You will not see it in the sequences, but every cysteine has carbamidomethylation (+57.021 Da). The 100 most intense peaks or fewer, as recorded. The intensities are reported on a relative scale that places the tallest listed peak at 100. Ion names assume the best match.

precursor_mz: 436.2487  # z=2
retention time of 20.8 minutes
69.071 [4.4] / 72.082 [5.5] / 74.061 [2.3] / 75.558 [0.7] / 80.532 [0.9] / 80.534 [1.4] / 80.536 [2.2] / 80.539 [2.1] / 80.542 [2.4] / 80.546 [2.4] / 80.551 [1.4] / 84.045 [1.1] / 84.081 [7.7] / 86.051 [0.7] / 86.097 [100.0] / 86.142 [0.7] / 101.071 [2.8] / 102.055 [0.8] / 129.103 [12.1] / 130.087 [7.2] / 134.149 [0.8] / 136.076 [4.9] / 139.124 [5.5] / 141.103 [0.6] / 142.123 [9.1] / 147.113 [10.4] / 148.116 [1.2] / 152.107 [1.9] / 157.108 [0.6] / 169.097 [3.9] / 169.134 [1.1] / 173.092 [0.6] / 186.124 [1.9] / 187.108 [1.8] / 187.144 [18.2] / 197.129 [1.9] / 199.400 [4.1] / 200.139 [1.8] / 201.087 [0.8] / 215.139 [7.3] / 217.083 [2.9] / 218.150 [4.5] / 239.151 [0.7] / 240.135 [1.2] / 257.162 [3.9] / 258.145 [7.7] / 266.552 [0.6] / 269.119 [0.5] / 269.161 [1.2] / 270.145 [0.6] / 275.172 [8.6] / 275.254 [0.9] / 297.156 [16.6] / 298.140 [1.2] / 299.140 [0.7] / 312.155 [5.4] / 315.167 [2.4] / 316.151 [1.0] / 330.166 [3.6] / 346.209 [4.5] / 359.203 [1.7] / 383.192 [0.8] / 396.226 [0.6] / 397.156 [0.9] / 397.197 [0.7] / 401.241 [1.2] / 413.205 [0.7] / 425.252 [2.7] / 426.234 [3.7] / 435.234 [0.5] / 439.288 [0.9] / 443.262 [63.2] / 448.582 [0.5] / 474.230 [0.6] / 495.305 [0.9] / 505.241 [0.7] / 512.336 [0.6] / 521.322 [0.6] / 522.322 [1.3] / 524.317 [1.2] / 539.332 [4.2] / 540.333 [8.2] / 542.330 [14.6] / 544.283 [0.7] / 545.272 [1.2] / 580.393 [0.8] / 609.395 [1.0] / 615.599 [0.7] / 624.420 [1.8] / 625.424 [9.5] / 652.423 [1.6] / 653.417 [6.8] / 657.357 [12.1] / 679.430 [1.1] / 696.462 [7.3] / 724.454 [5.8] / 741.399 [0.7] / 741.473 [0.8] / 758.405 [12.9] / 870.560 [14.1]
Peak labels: {"86.097": "imm. L/I", "443.262": "y4", "187.144": "a2", "297.156": "internal PAQ", "542.330": "y5", "758.405": "y7", "657.357": "y6", "129.103": "y1-H2O", "147.113": "y1", "275.172": "y2", "258.145": "y2-NH3", "84.081": "imm. K-NH3", "215.139": "b2", "130.087": "y1-NH3", "72.082": "imm. V", "312.155": "b3-H2O", "346.209": "y3", "169.097": "internal PA", "257.162": "y2-H2O", "426.234": "y4-NH3", "330.166": "b3", "217.083": "internal TD", "101.071": "imm. Q", "425.252": "y4-H2O", "74.061": "imm. T", "197.129": "b2-H2O", "298.140": "internal TDV-H2O", "148.116": "y1 13C", "84.045": "imm. Q-NH3", "316.151": "internal TDV", "383.192": "internal DVPA", "413.205": "internal TDVP", "141.103": "internal PA-CO", "396.226": "internal VPAQ"}
Hits: {"ITDVPAQK": 0.99}
Mods: none; Formula: C38H66N10O13; Error: +2.0 ppm; Share of listed intensity explained: 70%; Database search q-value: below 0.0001

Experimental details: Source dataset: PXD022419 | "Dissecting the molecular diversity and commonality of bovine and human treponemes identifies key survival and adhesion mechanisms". Experimental condition: organism: Treponema phagedenis; material: cell pellet. Cleaved with trypsin. Acquisition instrument: Q Exactive.